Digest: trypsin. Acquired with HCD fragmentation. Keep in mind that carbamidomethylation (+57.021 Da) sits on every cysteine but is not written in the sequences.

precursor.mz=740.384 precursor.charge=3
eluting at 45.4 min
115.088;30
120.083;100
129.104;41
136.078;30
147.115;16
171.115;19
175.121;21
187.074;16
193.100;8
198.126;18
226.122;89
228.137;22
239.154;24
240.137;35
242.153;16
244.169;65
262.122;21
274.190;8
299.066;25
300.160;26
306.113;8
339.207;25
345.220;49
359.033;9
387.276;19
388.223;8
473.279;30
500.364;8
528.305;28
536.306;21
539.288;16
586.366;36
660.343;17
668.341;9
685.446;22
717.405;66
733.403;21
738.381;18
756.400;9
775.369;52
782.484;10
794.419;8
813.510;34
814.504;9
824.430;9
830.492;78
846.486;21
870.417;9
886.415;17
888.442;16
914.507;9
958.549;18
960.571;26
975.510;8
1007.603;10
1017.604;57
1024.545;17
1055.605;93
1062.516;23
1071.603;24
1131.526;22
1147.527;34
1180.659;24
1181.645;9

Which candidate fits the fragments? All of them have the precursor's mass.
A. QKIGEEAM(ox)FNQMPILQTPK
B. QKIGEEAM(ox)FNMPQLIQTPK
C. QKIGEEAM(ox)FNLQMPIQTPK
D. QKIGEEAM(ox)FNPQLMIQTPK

Candidate D.

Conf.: confident, 98%
Interpreted peaks: immonium F 120.08, y(9) 1055.61, internal-PQ 226.12, y(7) 830.49, y(6) 717.41, y(2) 244.17, y(3) 345.22, y(1)-18 129.10, y(5) 586.37, b(2)-17 240.14, b(10)-17 1147.53, y(4) 473.28, y(9)(2+) 528.31, internal-IGE 300.16, internal-PQL 339.21, b(2)-18 239.15, y(4)-18(2+) 228.14, internal-FN 262.12, internal-IG 171.12, y(8) 958.55, b(7)-18 738.38, internal-PQ-28 198.13, b(8)-17 886.42, y(1) 147.12, y(15)-17(2+) 888.44, internal-GE 187.07, b(5)-17 539.29, internal-QL 242.15, b(6)-17 668.34, b(7) 756.40